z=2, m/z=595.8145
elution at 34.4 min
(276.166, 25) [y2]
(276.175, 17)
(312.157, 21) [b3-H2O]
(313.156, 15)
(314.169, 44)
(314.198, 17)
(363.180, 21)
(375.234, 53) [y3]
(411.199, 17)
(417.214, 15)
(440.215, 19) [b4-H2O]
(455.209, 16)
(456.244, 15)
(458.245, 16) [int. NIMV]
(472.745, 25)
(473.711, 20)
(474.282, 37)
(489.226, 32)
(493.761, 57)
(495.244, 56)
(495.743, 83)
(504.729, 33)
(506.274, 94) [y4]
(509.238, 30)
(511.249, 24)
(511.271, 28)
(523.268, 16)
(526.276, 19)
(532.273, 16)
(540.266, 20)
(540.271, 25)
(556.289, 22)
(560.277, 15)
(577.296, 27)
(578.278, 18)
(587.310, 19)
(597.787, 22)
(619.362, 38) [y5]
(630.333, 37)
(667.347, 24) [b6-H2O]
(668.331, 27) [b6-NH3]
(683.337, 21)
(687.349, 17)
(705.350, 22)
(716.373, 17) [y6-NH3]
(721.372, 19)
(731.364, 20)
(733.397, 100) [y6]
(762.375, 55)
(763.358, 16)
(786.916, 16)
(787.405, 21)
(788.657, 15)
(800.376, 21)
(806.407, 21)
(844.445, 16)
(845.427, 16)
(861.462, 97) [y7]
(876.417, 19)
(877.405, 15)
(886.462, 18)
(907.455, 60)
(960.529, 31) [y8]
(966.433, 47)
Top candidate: ETVQNIMVTR
Probability correct: 99%
Close rivals: none close
Mods: none | Elemental formula: C49H87N15O17S | Calculated mass: 1189.6125 Da | Mass error: +1.6 ppm | Explained intensity: 30% | Cleavages seen: 7 of 9 | Organism: Phocaeicola dorei | Measured neutral mass: 1189.614 Da | Stretches of unproven order: E1-T2, T9-R10

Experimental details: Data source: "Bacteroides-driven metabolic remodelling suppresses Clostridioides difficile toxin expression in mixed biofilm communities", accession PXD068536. The origin of the sample is Phocaeicola dorei CL02T00C15. Conditions of this sample: strain: CL02T00C15; medium: SAB+ broth. The protein sample was treated with trypsin for digestion. Note that the instrument was timsTOF Pro.